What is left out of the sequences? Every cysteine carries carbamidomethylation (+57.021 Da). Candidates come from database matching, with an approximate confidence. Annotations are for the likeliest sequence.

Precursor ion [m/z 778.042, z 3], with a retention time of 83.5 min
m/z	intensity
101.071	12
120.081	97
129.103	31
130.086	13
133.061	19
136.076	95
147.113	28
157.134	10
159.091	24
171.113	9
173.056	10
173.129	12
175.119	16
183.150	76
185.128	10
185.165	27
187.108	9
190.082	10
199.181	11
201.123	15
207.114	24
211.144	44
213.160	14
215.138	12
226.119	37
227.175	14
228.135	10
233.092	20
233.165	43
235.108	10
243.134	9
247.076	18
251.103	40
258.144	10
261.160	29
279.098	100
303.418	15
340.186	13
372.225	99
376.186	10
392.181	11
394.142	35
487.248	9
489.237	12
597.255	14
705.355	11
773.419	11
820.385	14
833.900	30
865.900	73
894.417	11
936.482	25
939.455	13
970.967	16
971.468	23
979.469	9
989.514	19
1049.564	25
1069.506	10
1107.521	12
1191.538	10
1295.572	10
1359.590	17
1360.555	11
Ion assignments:
- 279.10: b2
- 372.23: y3
- 120.08: imm(F)
- 136.08: imm(Y)
- 183.15: internal-LP-CO
- 865.90: y15++
- 211.14: internal-LP
- 251.10: a2
- 226.12: internal-PQ
- 129.10: y1-H2O
- 833.90: y15-CH4SO++
- 147.11: y1
- 971.47: y17++ M+1
- 970.97: y17++
- 820.39: y7
- 130.09: y1-NH3
- 340.19: internal-PLE
- 1107.52: y10
- 101.07: imm(Q)
- 215.14: internal-LE-CO
- 489.24: b4
- 705.36: y6
- 392.18: b3
- 258.14: y2-NH3
- 243.13: internal-LE
- 487.25: y4
Peptide call: YDLPIPLEHM(ox)GMVDAFDPQK
Confidence in the match: probable, 95%
Mods: oxidation on M10; Intensity explained: 60%; Bond coverage: 10 of 19; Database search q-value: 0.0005

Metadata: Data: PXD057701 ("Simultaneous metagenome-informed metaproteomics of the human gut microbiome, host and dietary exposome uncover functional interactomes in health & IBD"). Organisms in this study: Homo sapiens and Mus musculus. For digestion, trypsin was used. Spectra were acquired by HCD fragmentation.